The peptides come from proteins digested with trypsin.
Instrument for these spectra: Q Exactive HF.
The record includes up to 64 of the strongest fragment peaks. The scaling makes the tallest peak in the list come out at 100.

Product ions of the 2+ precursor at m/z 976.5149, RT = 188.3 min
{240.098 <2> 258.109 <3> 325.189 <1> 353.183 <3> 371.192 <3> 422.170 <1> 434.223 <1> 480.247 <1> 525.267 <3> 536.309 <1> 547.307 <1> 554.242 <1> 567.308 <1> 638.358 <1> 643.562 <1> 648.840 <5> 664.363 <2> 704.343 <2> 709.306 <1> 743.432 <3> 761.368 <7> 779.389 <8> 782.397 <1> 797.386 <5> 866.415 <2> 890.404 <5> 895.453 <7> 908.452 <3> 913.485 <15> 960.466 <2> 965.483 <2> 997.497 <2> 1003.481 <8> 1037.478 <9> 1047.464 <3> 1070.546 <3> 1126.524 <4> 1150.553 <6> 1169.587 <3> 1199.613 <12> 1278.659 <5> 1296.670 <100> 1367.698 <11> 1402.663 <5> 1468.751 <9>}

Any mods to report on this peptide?
No, nothing to report.

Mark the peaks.
704.343 → y6
761.368 → y7
890.404 → y8
1003.481 → y9
1199.613 → y11
1296.670 → y12
648.840 → y12^2
1367.698 → y13
1468.751 → y14
258.109 → b2
371.192 → b3
1278.659 → y12-H2O
240.098 → b2-H2O
353.183 → b3-H2O
567.308 → b5-H2O
638.358 → b6-H2O
536.309 → int PPVLE

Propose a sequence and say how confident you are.
1) EQLLTAPPVLEGADEELK | firm, 99%

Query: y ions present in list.
y6, y7, y8, y9, y11, y12, y13 and y14.